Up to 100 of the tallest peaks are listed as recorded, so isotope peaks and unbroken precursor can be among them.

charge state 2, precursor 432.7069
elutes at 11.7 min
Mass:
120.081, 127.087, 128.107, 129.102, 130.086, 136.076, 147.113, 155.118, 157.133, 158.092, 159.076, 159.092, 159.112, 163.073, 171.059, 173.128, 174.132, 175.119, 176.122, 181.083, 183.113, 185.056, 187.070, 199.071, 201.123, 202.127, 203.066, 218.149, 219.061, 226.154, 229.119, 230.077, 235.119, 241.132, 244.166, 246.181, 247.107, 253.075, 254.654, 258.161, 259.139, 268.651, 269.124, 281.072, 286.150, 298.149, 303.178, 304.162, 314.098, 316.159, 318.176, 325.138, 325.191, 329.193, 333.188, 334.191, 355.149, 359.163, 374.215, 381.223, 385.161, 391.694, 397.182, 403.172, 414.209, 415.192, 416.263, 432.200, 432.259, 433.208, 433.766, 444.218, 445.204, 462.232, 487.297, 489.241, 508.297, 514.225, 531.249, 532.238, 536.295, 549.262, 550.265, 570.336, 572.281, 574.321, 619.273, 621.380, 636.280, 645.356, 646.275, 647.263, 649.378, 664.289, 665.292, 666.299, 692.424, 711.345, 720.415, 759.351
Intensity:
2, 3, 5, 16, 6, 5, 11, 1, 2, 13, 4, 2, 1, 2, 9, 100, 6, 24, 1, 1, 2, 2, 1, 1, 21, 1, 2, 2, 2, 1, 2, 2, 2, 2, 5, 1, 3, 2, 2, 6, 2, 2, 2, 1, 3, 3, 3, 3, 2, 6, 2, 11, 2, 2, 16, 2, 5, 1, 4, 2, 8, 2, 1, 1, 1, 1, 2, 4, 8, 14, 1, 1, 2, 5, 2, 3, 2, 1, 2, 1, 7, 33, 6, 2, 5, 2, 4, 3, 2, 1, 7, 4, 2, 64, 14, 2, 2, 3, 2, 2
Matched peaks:
175.119	y1+ +R
333.188	y3+ +GT
462.232	y4+ +E
549.262	y5+ +S
664.289	y6+ +D
201.123	b2+ +SL
158.092	y1-NH3+
259.139	y2-NH3+
316.159	y3-NH3+
444.218	y4-H2O+
445.204	y4-NH3+
531.249	y5-H2O+
532.238	y5-NH3+
646.275	y6-H2O+
647.263	y6-NH3+
183.113	b2-H2O+
173.128	a2+
159.076	int(GT)
185.056	int(DS-H2O)
187.070	int(EG)
203.066	int(DS)
229.119	int(LD)
174.132	a2+ iso1
176.122	y1+ iso1
202.127	b2+ iso1
334.191	y3+ iso1
550.265	y5+ iso1
665.292	y6+ iso1
666.299	y6+ iso2
Top candidate: SLDSEGTR - firm, 99%
Chemical formula: C33H57N11O16
Theoretical neutral mass: 863.3985 Da
Matched intensity: 60%
Cleavages seen: 5 of 7
From protein: LIM domain only 7 (Lmo7, A0AAQ4VMW3)
Position in protein: 1317-1324
Measured neutral mass: 863.399 Da
Order not fixed by the main ion series: S1-L2, G6-T7

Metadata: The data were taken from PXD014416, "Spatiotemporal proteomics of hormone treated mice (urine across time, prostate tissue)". Taxon: Mus musculus. Urine: 3 kDa filter, urea in-solution trypsin digestion, C18 desalting. Prostate: SDS/deoxycholate homogenization, 30 kDa filter-aided trypsin digestion, SCX and C18 cleanup. NanoLC C18, Q Exactive HF, top-15 DDA HCD, label-free. Conditions of this sample: material: prostate; treatment: untreated; time: 8 weeks. Digestion of the proteins employed trypsin. Fragmentation method: HCD.